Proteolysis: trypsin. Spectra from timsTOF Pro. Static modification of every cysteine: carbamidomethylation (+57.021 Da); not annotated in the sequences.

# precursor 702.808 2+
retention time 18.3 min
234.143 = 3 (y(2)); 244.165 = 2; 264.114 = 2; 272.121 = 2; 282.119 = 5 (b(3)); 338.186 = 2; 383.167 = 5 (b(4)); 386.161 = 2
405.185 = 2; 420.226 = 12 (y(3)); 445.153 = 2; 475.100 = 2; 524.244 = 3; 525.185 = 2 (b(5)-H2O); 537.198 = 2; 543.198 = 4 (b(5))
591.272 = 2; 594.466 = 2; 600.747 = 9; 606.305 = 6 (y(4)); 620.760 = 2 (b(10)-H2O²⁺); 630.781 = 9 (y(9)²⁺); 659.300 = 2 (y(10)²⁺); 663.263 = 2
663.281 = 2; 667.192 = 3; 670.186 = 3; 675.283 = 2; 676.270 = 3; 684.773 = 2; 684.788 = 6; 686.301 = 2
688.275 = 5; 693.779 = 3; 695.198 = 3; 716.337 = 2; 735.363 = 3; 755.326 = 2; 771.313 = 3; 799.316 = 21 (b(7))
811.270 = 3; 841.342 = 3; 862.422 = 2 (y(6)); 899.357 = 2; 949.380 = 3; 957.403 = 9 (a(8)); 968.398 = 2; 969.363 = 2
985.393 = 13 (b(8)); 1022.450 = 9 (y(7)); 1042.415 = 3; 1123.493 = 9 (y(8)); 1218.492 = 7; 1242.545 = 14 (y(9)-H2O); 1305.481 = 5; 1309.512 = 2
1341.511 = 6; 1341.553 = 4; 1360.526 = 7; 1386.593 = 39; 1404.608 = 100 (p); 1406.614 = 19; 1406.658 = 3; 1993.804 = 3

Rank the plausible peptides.
SGHTCQQWWSK
Estimated probability: 0.99